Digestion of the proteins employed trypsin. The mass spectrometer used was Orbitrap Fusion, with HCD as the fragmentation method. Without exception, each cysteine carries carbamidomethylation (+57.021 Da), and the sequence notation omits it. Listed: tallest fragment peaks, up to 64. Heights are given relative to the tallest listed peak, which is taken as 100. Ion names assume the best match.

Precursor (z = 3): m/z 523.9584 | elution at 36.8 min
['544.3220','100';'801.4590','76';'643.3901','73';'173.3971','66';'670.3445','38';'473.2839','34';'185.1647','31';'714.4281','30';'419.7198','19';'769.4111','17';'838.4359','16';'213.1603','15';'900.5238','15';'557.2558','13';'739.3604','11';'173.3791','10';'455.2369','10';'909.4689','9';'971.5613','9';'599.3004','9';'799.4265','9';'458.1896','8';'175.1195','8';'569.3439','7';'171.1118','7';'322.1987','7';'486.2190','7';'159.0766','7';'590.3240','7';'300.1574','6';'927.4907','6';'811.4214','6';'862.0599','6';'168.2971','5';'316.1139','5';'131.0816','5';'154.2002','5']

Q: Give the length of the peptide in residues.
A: 16 residues.

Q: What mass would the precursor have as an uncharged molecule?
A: By the relation M = (m/z − 1.00728) × 3, M is 1568.853 Da.

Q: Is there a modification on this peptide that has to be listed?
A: Yes. On the peptide: deamidation on Q4.

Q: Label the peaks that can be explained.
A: 175.1195: y1 +R, 473.2839: y4 +NAI, 544.3220: y5 +A, 643.3901: y6 +V, 322.1987: y6++, 714.4281: y7 +A, 801.4590: y8 +S, 900.5238: y9 +V, 971.5613: y10 +A, 213.1603: b2 +VI, 599.3004: b6, 670.3445: b7 +A, 769.4111: b8 +V, 838.4359: b9-H2O, 909.4689: b10-H2O, 185.1647: a2, 131.0816: internal-SA-CO, 159.0766: internal-SA, 171.1118: internal-IG, 300.1574: internal-IGQ(deam), 316.1139: internal-GQ(deam)E

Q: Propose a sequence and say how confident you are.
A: VIGQ(deam)EAAVSAVANAIR
Conf.: probable, 95%
Runners-up: none

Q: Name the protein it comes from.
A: Chaperone protein ClpB (clpB, A0A0D8FVV8), residues 561 to 576.

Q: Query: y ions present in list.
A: y1, y4, y5, y6, y7, y8, y9 and y10.

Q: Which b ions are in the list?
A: b2, b6, b7 and b8.